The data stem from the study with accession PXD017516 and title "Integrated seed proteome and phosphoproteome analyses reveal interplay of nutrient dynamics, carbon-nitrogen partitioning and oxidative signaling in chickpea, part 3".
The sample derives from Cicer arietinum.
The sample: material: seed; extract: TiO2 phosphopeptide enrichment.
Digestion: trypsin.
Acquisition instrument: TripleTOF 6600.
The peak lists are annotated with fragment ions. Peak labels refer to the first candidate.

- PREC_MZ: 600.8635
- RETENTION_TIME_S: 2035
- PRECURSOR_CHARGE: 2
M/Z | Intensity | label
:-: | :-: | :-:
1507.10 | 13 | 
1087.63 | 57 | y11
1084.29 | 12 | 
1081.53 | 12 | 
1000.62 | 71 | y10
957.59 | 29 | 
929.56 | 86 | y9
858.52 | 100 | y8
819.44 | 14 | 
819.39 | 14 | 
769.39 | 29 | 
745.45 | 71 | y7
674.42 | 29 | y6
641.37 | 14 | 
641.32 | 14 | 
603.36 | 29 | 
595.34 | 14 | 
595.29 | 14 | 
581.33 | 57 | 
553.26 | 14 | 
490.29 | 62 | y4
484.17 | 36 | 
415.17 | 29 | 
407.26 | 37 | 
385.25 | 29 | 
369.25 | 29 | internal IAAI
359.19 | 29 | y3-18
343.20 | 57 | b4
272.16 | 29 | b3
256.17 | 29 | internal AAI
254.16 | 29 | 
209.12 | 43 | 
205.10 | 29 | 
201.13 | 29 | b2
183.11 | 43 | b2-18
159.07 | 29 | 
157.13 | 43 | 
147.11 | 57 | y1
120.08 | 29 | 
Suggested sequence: LSAAIAAILETK
Confidence: almost certain, 99%
Formula: C54H97N13O17
Matched intensity: 56%
Bonds covered: 8 of 11
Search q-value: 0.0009
From protein: Macrophage migration inhibitory factor homolog isoform X1 (LOC101503432, A0A1S3EDJ6)
Position in protein: 77-88
Stretches of unproven order: A7-I8, L9-T11